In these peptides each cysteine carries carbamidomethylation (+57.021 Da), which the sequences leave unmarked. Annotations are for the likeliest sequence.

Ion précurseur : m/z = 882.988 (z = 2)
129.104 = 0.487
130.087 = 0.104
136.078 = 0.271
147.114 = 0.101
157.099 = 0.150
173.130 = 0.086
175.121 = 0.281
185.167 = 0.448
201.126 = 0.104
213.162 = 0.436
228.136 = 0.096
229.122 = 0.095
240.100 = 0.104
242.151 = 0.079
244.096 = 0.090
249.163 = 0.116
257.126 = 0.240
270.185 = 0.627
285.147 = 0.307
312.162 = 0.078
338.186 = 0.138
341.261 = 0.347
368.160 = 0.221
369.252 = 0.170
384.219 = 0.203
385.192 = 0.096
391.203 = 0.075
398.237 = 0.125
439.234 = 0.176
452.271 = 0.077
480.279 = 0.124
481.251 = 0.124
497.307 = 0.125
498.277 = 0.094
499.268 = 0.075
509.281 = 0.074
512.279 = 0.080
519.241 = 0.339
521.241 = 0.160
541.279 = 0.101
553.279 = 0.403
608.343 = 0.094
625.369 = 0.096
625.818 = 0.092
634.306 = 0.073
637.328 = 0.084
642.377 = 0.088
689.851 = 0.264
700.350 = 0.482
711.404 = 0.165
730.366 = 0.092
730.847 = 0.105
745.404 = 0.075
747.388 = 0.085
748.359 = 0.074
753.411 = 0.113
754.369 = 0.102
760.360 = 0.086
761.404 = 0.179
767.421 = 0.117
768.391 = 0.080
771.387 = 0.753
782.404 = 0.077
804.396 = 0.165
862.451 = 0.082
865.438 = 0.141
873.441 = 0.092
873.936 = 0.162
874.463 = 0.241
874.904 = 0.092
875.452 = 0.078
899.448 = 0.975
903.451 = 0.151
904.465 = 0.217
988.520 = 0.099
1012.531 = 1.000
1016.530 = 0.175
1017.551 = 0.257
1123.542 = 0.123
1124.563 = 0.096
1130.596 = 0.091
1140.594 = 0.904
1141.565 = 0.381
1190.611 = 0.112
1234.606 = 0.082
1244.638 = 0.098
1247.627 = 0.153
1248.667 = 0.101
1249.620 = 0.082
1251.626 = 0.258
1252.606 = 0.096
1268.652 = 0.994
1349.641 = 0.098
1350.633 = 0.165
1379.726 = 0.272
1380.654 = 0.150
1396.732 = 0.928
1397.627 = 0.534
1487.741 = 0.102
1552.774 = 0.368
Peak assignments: 175.121 [y1 +R]; 338.186 [y2 +Y]; 439.234 [y3 +T]; 553.279 [y4 +N]; 700.350 [y5 +F]; 771.387 [y6 +A]; 899.448 [y7 +Q]; 1012.531 [y8 +L]; 1140.594 [y9 +Q]; 1268.652 [y10 +Q]; 1396.732 [y11 +Q]; 213.162 [b2 +LV]; 270.185 [b3 +G]; 369.252 [b4 +V]; 497.307 [b5 +Q]; 625.369 [b6 +Q]; 754.369 [y6-NH3]; 1251.626 [y10-NH3]; 625.818 [y10-H2O^2]; 689.851 [y11-H2O^2]; 768.391 [y13-NH3^2]; 480.279 [b5-NH3]; 608.343 [b6-NH3]; 185.167 [a2]; 341.261 [a4]; 874.463 [precursor-NH3^2]; 129.104 [VG-CO internal]; 157.099 [VG internal]; 228.136 [VQ internal]; 242.151 [QL internal]; 257.126 [QQ internal]; 136.078 [immonium Y]
Proposed peptide: LVGVQQQLQAFNTYR, high
Bonds covered: 13 of 14 | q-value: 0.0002 | Protein match: Spectrin beta chain, non-erythrocytic 1 (SPTBN1, Q01082) | Protein's organism: Homo sapiens | Residues the ladder does not order: L1-V2

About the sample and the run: Sampled organism(s): Homo sapiens. Sample conditions: strain: HK-2; material: cells. Proteins were cut into peptides with trypsin. Mass spectrometer Q Exactive, fragmentation HCD.